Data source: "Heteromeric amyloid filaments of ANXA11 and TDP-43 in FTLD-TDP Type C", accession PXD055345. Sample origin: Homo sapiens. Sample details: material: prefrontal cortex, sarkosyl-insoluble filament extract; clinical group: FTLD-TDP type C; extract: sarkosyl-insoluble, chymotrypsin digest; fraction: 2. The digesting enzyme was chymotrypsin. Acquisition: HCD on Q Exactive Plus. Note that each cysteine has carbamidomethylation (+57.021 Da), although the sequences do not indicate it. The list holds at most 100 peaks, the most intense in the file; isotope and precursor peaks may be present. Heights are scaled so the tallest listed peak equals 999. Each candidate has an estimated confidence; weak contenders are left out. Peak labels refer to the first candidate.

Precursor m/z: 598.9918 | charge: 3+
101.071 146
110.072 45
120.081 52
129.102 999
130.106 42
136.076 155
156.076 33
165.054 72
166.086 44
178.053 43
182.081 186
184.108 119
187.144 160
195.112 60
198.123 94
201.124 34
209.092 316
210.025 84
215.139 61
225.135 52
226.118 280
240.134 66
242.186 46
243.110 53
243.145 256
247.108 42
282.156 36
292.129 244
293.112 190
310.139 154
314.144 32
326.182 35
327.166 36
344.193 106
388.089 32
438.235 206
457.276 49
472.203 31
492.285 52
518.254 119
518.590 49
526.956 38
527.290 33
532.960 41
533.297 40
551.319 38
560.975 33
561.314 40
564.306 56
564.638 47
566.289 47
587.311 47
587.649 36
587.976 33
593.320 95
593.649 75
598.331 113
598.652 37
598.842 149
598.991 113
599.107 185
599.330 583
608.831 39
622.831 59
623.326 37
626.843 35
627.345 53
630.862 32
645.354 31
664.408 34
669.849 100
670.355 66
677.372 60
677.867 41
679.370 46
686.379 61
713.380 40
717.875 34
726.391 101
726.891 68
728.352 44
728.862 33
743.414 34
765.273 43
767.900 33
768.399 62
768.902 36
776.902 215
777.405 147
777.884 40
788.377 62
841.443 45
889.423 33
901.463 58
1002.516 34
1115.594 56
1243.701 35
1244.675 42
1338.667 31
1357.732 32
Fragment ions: y1 +Y 182.081, y2 +Q 310.139, y3 +K 438.235, y4 +I 551.319, y5 +L 664.408, y11^2 669.849, y12^2 +I 726.391, y14^3 +KT 560.975, b2 +NK 243.145, b3 +T 344.193, b4 +I 457.276, b6 +ST 645.354, b10^2 566.289, b11^2 +L 622.831, b12 +I 1357.732, b12^2 679.370, b13^2 +K 743.414, y2-H2O 292.129, y2-NH3 293.112, y12-NH3^2 717.875, y13-NH3^2 768.399, b2-H2O 225.135, b2-NH3 226.118, b3-H2O 326.182, b3-NH3 327.166, b6-H2O 627.345, precursor-NH3^3 593.320, precursor^3 598.991, int(DQDL) 472.203, immonium Q 101.071, immonium Y 136.076, y14^3 isotope 561.314, precursor-NH3^3 isotope 593.649, y11^2 isotope 670.355, y12^2 isotope 726.891, y13-NH3^2 isotope 768.902
Best hit: NKTISTKDQDLIKQY, firm, 99%
Molecular formula: C78H131N21O27
Calculated monoisotopic mass: 1793.9523 Da
Cleavages seen: 10 of 14
Organism: Homo sapiens
Measured neutral mass: 1793.954 Da